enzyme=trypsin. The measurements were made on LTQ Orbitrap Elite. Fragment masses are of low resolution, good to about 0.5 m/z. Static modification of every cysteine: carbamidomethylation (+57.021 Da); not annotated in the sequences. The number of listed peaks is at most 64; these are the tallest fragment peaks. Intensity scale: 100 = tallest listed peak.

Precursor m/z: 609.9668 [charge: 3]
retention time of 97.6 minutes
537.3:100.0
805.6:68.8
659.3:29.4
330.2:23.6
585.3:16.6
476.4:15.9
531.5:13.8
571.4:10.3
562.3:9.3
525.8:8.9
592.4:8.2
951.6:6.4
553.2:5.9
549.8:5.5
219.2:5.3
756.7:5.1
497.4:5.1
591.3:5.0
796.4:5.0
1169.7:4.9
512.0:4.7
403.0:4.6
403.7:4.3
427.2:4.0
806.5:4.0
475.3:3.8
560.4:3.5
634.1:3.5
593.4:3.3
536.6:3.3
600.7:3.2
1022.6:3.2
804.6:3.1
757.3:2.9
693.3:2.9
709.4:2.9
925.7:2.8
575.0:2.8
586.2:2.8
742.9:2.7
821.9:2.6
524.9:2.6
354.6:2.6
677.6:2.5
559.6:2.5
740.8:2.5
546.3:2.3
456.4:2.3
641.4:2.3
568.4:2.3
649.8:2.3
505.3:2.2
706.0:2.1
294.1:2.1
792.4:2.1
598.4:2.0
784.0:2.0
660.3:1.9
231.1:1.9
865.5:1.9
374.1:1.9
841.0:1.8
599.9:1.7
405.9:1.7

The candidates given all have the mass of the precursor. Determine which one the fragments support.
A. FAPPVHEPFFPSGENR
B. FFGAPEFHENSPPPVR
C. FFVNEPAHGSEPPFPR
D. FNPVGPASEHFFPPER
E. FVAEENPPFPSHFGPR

It is A, FAPPVHEPFFPSGENR.

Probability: 99%
Identified fragments:
y14³⁺: 537.3
y14²⁺: 805.6
y6: 659.3
y6²⁺: 330.2
b10²⁺: 585.3
y5: 562.3
y9²⁺: 525.8
b2: 219.2
b10: 1169.7
b9²⁺: 512.0
y4: 475.3
b9: 1022.6
y6-H2O: 641.4
b13²⁺: 706.0
y6 iso1: 660.3